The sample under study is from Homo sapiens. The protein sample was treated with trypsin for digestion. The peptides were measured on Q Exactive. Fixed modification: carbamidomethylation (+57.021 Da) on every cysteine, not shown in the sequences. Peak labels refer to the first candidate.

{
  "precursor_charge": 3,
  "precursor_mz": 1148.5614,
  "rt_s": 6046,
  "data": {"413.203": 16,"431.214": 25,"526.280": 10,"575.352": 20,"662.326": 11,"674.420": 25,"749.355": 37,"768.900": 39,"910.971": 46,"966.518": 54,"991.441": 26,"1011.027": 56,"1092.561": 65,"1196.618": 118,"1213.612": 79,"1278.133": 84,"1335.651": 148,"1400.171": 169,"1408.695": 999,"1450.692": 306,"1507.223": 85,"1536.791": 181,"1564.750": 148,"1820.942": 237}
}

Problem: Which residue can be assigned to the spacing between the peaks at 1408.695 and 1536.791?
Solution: The gap comes to 128.096. The residue that fits is lysine (K), residue mass 128.095.

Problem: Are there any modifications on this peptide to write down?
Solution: No, none.

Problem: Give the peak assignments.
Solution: 413.203 = b4-H2O | 431.214 = b4 | 575.352 = y5 | 674.420 = y6 | 768.900 = y13++ | 910.971 = y16++ | 966.518 = y8 | 1011.027 = y18++ | 1092.561 = y19++ | 1196.618 = y10 | 1213.612 = y21++ | 1278.133 = y22++ | 1335.651 = y23++ | 1400.171 = y24++ | 1408.695 = y12 | 1450.692 = y25++ | 1507.223 = y26++ | 1536.791 = y13 | 1564.750 = y27++ | 1820.942 = y16

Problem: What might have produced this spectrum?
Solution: {"TTIDLTEDENQYSIGNLKPDTEYEVSLISR": 0.99}

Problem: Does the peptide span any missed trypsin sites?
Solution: No, none.